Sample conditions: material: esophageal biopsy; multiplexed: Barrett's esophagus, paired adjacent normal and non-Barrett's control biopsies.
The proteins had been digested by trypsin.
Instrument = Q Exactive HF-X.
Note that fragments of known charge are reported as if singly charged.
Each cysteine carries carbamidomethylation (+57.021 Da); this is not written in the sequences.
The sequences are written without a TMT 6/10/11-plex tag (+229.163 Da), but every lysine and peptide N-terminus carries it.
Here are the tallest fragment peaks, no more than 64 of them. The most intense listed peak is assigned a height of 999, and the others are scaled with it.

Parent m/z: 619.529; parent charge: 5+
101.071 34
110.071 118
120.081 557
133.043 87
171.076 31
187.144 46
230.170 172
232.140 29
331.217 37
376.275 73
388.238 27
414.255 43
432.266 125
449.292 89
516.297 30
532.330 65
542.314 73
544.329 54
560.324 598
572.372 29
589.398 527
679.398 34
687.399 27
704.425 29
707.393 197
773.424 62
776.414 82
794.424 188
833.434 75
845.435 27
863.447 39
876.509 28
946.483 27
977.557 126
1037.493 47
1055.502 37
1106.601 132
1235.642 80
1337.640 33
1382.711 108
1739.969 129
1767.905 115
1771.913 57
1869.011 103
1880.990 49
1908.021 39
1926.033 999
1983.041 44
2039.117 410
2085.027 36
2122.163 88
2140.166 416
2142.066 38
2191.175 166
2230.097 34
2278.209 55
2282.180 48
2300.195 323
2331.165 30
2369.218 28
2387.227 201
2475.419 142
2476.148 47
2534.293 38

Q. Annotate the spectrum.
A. 101.07 = Q immonium, 120.08 = F immonium, 133.04 = C(cam) immonium, 230.17 = tag ion, 331.22 = b1, 376.28 = y1, 388.24 = y5(2+), 414.26 = b2-18, 432.27 = b2, 532.33 = a3, 542.31 = b3-18, 544.33 = int. GEK, 560.32 = b3, 572.37 = y3-17, 589.40 = y3, 679.40 = a4, 687.40 = y4-17, 704.43 = y4, 707.39 = b4, 776.41 = b5-18, 794.42 = b5, 845.44 = y18(3+), 876.51 = y6, 977.56 = y7, 1037.49 = b7-18, 1055.50 = b7, 1106.60 = y8, 1235.64 = y9, 1382.71 = y10, 1739.97 = y11, 1869.01 = y12, 1908.02 = y13-18, 1926.03 = y13, 2039.12 = y14, 2122.16 = y15-18, 2140.17 = y15, 2282.18 = y16-18, 2300.20 = y16, 2369.22 = y17-18, 2387.23 = y17, 2534.29 = y18

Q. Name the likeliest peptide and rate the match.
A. TTQFSCTLGEKFEETTADGRK
Conf.: confident
Other candidates: n/a

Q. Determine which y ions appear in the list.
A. y1, y3, y4, y5, y6, y7, y8, y9, y10, y11, y12, y13, y14, y15, y16, y17 and y18.

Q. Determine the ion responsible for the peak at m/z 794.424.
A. m/z 794.424 is identified as b5, representing the first 5 residues (TTQFS), charge 1+.

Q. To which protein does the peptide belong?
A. Fatty acid-binding protein 5 (FABP5, Q01469), residues 62 to 82.

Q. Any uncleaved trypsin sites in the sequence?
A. The peptide has 2, after K11 and R20.